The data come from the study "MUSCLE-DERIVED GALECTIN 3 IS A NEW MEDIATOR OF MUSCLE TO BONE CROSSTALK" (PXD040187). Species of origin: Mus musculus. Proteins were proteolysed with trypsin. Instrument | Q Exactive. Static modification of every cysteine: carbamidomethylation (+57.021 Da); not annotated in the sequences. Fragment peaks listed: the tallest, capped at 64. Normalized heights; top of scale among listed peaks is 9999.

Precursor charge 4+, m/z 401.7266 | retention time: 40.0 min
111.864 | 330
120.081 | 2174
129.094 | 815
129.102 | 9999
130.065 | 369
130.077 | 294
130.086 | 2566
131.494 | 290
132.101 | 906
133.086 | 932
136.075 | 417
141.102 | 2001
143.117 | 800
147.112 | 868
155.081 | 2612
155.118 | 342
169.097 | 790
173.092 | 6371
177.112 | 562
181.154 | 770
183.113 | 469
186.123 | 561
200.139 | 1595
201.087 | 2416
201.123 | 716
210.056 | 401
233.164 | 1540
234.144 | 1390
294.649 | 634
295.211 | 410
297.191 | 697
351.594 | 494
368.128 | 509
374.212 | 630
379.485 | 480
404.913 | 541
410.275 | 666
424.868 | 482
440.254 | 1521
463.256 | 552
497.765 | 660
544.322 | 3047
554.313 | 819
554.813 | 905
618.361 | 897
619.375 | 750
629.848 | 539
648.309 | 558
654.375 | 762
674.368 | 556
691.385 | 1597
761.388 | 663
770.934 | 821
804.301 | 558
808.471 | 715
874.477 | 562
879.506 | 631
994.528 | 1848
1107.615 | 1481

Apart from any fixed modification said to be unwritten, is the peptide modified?
No modification to report.

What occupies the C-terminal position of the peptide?
K, that is, lysine.

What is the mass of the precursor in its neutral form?
Multiplying (m/z − 1.00728) by 4 gives a neutral mass of 1602.877 Da.

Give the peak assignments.
| m/z | ion |
|---|---|
| 120.081 | imm. F |
| 129.102 | y1-H2O |
| 130.086 | y1-NH3 |
| 147.112 | y1 |
| 173.092 | a2 |
| 201.087 | b2 |
| 234.144 | y2 |
| 297.191 | int. PAK |
| 410.275 | int. PAKI |
| 440.254 | y8(2+) |
| 497.765 | y9(2+) |
| 554.313 | y10(2+) |
| 554.813 | y10(2+) 13C |
| 618.361 | y11(2+) |
| 808.471 | y7 |
| 879.506 | y8 |
| 994.528 | y9 |
| 1107.615 | y10 |

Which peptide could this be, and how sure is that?
AEPAKIDAFRASLSK, secure

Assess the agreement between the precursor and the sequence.
The error is +2.7 ppm, given a calculated m/z of 401.7255.

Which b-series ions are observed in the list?
b2.

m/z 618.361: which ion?
m/z 618.361 = y11(2+); the last 11 residues (KIDAFRASLSK), charge 2+.